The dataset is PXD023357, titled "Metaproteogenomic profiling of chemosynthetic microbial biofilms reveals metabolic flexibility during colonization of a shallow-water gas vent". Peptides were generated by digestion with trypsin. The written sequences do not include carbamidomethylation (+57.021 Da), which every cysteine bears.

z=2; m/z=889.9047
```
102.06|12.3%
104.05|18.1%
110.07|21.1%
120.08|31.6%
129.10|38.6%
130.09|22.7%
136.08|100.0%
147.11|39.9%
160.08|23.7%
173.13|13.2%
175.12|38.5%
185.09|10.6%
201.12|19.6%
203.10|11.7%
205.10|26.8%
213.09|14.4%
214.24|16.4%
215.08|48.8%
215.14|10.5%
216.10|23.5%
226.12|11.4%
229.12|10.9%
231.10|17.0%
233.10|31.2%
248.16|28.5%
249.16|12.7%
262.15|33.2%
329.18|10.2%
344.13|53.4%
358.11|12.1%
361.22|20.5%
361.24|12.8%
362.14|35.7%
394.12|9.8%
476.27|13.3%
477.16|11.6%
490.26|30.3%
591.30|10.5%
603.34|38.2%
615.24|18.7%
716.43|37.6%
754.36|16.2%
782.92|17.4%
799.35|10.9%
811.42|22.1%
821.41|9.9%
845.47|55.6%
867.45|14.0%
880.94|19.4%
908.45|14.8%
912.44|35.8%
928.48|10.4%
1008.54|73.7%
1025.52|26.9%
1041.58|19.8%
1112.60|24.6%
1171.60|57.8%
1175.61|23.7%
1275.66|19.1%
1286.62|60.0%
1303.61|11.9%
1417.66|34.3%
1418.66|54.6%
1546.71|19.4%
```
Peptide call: MTEMDYYEILEVSR (0.99)
Chemical formula: C77H119N17O27S2
Calculated mass: 1777.7903 Da
Error: +2.6 ppm
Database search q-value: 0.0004
Order not shown by the fragments: M1-T2
Ion assignments:
Y immonium 136.08
y8 1008.54
y10 1286.62
y9 1171.60
y7 845.47
y11 M+1 1418.66
b3-H2O 344.13
b2-H2O 215.08
y1 175.12
y5 603.34
y6 716.43
b3 362.14
y11 1417.66
y2 262.15
b2 233.10
y4 490.26
a2 205.10
y3 361.22
internal EV-CO 201.12
y12 1546.71
M immonium 104.05
internal TE 231.10
internal TE-H2O 213.09
E immonium 102.06
internal TE-CO 203.10
internal TEMD 477.16
internal EV 229.12